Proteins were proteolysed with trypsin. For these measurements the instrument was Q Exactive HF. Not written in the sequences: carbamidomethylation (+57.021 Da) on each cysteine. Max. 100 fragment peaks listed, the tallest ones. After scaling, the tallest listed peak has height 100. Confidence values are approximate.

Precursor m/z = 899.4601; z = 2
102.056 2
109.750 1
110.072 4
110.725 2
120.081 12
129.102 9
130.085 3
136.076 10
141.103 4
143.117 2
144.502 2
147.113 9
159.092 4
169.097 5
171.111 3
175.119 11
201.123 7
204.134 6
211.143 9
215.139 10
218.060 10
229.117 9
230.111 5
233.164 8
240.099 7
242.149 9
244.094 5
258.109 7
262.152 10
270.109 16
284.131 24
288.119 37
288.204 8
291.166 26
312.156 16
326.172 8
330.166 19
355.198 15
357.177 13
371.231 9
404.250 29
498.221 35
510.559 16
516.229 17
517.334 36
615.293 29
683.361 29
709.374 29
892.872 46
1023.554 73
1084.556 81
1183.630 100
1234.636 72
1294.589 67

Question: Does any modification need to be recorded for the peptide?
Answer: None.

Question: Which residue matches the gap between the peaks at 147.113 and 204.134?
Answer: The gap comes to 57.021. The residue that fits is glycine (G), residue mass 57.021.

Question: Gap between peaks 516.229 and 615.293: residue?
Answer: Measured gap 99.064 versus residue mass 99.068: a match to valine (V).

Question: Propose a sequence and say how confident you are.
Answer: ADTLDVVEQYFLLSGK [high]

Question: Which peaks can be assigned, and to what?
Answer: y1 +K at 147.113 | y2 +G at 204.134 | y3 +S at 291.166 | y4 +L at 404.250 | y5 +L at 517.334 | y10 at 1183.630 | b3 +ADT at 288.119 | b5 +LD at 516.229 | b6 +V at 615.293 | y1-H2O at 129.102 | y1-NH3 at 130.085 | b3-H2O at 270.109 | b5-H2O at 498.221 | LS internal at 201.123 | TL internal at 215.139 | LD internal at 229.117 | EQ-CO internal at 230.111 | EQ-H2O internal at 240.099 | EQ internal at 258.109 | DTL-H2O internal at 312.156 | DTL internal at 330.166 | VEQ internal at 357.177 | LLSG internal at 371.231 | Imm-E at 102.056 | Imm-F at 120.081 | Imm-Y at 136.076

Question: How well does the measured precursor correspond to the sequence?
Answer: Error in ppm: -7.8 (calculated m/z 899.4671).